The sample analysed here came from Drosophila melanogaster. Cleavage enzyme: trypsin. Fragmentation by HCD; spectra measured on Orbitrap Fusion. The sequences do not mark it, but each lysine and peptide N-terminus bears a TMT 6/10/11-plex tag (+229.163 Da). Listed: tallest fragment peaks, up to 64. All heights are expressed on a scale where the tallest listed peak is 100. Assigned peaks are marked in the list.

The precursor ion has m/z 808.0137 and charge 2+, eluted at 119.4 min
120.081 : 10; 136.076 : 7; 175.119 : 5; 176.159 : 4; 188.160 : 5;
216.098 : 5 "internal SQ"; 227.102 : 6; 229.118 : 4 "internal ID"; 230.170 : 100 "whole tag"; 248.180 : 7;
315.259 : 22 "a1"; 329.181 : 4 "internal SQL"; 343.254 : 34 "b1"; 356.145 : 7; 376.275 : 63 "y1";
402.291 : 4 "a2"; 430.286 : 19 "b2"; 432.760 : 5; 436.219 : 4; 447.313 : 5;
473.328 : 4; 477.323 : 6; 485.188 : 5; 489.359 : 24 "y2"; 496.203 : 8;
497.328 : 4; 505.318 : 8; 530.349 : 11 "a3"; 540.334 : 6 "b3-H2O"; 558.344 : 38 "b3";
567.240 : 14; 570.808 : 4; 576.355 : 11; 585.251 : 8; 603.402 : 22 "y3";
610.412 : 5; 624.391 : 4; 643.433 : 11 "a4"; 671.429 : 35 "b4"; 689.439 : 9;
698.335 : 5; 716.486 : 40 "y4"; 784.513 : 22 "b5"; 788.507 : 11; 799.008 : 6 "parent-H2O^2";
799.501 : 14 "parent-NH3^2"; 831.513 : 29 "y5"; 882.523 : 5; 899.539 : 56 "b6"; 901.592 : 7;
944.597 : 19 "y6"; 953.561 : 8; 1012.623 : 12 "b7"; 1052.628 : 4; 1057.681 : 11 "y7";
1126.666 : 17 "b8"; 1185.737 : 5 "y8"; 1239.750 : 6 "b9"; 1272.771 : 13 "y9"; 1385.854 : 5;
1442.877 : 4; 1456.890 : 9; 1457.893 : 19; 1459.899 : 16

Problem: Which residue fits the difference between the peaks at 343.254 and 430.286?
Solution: Gap: 87.032 | Match: serine (S) | Residue mass: 87.032

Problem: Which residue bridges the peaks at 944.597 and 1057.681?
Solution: Taking the difference yields 113.084, in agreement with leucine or isoleucine (L/I), residue mass 113.084.

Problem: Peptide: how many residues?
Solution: Peptide length = 10 residues.

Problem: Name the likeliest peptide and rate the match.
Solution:
1. LSQLIDLNLK	0.99